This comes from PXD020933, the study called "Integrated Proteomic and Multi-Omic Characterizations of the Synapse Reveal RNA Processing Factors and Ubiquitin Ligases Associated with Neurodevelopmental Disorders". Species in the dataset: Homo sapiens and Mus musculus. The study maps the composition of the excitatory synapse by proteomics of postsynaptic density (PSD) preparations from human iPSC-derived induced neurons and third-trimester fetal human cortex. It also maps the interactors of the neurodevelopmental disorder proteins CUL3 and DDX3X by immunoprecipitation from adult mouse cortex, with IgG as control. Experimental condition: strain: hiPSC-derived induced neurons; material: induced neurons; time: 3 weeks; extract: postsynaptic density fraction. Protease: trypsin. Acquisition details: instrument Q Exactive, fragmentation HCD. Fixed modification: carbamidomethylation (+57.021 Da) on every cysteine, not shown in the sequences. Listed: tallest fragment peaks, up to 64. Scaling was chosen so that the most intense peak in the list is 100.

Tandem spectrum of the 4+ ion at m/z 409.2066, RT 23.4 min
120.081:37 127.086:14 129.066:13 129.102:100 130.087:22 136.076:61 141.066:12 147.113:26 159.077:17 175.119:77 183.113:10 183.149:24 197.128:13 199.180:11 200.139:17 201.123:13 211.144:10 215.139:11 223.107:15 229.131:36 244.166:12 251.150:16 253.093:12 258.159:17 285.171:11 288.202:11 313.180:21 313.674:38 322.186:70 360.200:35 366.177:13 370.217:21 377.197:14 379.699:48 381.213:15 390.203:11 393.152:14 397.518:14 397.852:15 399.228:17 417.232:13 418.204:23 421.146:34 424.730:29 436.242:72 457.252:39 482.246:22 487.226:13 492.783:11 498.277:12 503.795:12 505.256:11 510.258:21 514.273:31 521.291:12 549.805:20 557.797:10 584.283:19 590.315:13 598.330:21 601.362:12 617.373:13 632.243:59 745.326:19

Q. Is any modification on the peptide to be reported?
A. Modifications to report: none.

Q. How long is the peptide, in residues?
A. Peptide length = 15 residues.

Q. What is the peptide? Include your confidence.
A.
1. EGDHPGGLLDQPSRR [99%]

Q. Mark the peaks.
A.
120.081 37 ?
127.086 14 ?
129.066 13 ?
129.102 100 ?
130.087 22 ?
136.076 61 ?
141.066 12 ?
147.113 26 ?
159.077 17 a2
175.119 77 y1
183.113 10 ?
183.149 24 ?
197.128 13 ?
199.180 11 ?
200.139 17 ?
201.123 13 ?
211.144 10 ?
215.139 11 ?
223.107 15 ?
229.131 36 ?
244.166 12 ?
251.150 16 ?
253.093 12 ?
258.159 17 y4^2
285.171 11 ?
288.202 11 ?
313.180 21 y5-H2O^2
313.674 38 y5-NH3^2
322.186 70 y5^2
360.200 35 ?
366.177 13 ?
370.217 21 ?
377.197 14 ?
379.699 48 y6^2
381.213 15 ?
390.203 11 ?
393.152 14 ?
397.518 14 ?
397.852 15 ?
399.228 17 ?
417.232 13 ?
418.204 23 ?
421.146 34 b4-H2O
424.730 29 ?
436.242 72 y7^2
457.252 39 ?
482.246 22 ?
487.226 13 ?
492.783 11 y8^2
498.277 12 y4-NH3
503.795 12 ?
505.256 11 ?
510.258 21 ?
514.273 31 ?
521.291 12 y9^2
549.805 20 y10^2
557.797 10 ?
584.283 19 ?
590.315 13 ?
598.330 21 y11^2
601.362 12 ?
617.373 13 ?
632.243 59 b7-H2O
745.326 19 b8-H2O

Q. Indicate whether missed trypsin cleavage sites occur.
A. No cut occurred after R14, so the count is 1.

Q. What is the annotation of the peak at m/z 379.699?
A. The annotation at m/z 379.699 is y6^2, which stands for the last 6 residues (DQPSRR), charge 2+.